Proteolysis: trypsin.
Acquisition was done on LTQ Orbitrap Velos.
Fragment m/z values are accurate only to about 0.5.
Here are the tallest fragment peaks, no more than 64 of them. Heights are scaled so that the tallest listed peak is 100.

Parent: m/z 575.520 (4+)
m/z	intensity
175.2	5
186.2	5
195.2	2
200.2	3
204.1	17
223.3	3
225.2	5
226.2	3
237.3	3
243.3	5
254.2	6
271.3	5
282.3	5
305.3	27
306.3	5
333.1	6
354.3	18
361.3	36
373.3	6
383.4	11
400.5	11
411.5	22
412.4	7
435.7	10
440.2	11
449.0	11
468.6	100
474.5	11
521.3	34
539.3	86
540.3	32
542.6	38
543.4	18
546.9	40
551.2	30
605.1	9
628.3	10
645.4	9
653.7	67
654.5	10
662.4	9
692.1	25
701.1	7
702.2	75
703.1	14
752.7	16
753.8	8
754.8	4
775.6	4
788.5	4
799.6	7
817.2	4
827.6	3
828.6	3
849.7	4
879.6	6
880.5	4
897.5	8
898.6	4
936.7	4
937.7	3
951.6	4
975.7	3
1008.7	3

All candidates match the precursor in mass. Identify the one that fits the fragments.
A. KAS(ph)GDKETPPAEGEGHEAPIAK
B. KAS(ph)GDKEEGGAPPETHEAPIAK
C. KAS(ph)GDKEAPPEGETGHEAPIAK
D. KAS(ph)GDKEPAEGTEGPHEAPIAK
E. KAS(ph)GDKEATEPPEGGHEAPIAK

Select A (KAS(ph)GDKETPPAEGEGHEAPIAK). Matched b and y ions per candidate: 21 for A, 14 for B, 13 for C, 12 for D and 16 for E.

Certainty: strong, 85%
Peak labels: y14³⁺ = 468.6, b5 = 539.3, y14²⁺ = 702.2, y13²⁺ = 653.7, b5-H2O = 521.3, b5 isotope = 540.3, p-H3PO4⁴⁺ = 551.2, y15²⁺ = 752.7, b8-H3PO4²⁺ = 400.5, b9-H3PO4²⁺ or b8²⁺ = 449.0, y7²⁺ = 383.4, y6 = 628.3, y12²⁺ = 605.1, b8 = 897.5, b8 isotope = 898.6, y9 = 951.6, y10 = 1008.7